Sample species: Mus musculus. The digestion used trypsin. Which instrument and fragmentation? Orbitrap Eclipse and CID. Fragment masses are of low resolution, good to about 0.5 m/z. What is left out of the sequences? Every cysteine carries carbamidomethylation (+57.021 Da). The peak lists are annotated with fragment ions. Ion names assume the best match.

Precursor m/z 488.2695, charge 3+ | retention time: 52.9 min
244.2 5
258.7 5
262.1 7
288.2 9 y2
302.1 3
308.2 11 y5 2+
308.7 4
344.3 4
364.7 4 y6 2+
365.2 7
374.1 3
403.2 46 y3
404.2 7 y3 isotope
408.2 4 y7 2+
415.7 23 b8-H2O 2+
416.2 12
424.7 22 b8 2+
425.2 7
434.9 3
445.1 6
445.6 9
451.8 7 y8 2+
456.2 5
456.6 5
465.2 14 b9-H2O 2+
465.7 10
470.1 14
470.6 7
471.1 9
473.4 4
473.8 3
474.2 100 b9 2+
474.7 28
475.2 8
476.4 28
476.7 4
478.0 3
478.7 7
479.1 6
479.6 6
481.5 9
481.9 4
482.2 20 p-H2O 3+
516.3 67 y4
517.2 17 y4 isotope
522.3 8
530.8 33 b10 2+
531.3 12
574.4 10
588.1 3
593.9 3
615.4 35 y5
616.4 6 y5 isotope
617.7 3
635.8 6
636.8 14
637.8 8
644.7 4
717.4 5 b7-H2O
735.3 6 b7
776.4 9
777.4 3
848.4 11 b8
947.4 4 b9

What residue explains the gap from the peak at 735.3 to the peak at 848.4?
Spacing 113.1 -> leucine or isoleucine (L/I), residue mass 113.1.

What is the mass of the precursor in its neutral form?
1461.787 Da. Working: subtract the proton mass 1.00728 from the m/z, then multiply by 3.

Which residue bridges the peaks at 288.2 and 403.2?
That is a gap of 115.0, so it matches aspartate (D) (residue mass 115.0).

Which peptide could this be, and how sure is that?
QLMSTSSLVLDLR, confident, 99%

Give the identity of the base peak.
Ion: b9 2+. m/z: 474.2. Corresponds to the first 9 residues (QLMSTSSLV), charge 2+.

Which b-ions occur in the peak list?
b7, b8, b9 and b10.

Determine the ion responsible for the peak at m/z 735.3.
m/z 735.3 represents b7, namely the first 7 residues (QLMSTSS), charge 1+.